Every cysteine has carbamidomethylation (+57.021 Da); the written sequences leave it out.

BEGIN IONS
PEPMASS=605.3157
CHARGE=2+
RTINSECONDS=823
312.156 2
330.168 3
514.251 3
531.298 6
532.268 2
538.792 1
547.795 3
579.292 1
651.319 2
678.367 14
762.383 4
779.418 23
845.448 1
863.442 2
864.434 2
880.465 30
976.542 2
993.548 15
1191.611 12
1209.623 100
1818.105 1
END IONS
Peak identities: y4 531.298; y5 +F 678.367; y6 +T 779.418; y7 +T 880.465; y8 +L 993.548; y9^2+ +T 547.795; b3 +DTL 330.168; b5 +TT 532.268; y6-17 762.383; y7-17 863.442; y9-18^2+ 538.792; b3-18 312.156; b5-18 514.251; precursor 1209.623
Ranked matches: {"DTLTTFNNRK": "99%"}
Calculated monoisotopic mass: 1208.6149 Da
Cleavages seen: 6 of 9
Order not shown by the fragments: N7-K10

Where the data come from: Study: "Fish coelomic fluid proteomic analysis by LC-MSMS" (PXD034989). Sample details: organism: Oncorhynchus mykiss. The protease used was trypsin. Spectra were acquired on timsTOF Pro.